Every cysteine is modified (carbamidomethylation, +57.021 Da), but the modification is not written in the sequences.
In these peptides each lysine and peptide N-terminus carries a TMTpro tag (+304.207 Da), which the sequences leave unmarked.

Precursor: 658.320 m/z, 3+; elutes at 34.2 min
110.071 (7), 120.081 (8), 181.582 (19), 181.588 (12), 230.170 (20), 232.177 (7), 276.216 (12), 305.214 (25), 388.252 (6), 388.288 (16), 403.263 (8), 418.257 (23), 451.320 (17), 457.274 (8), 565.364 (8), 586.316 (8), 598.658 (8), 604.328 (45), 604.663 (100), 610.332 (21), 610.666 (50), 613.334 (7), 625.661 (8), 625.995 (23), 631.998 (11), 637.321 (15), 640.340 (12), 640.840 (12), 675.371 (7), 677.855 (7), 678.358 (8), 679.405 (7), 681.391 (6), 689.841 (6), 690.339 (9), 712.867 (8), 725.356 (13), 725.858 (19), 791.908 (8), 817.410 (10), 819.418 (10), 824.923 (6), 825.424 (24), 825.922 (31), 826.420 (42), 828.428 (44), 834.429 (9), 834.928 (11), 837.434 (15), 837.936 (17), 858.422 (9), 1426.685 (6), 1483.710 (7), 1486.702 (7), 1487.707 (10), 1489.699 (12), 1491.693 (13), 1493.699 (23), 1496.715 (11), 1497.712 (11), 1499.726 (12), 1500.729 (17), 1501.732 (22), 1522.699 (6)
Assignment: M[Oxidation]S[Phospho]EQFDRNNK
Probability: 90%
Modifications: oxidation on M1 and phosphorylation on S2; Elemental formula: C67[13C]14H132N19[15N]4O29PS; Intensity explained: 16%; Organism: Plasmodium falciparum; Neutral mass: 1971.938 Da; Residues the ladder does not order: M1-S2, Q4-D6
Fragment assignments:
m/z 451.320: y1
m/z 565.364: y2
m/z 679.405: y3
m/z 418.257: y4^2
m/z 613.334: y7^2
m/z 677.855: y8^2
m/z 604.328: y7-H2O^2
m/z 625.661: parent-H3PO4^3
m/z 120.081: immonium F
m/z 305.214: tag ion
m/z 678.358: y8^2 M+1

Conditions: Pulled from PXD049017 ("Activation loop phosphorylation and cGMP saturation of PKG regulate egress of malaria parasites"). The sample derives from Plasmodium falciparum 3D7. The sample: strain: 3D7; material: schizonts; treatment: compound 2 for 2 h then washout for 15 min; extract: phosphopeptides (SMOAC TiO2 and Fe-NTA), high pH reversed-phase fraction; tmt mix: PKG-GFP control, pkg T695A and pkg T695E lines (rapamycin treated), 3 biological x 2 technical replicates; fraction: 4. The digestion used trypsin. MS/MS on Orbitrap Eclipse, fragmentation by HCD.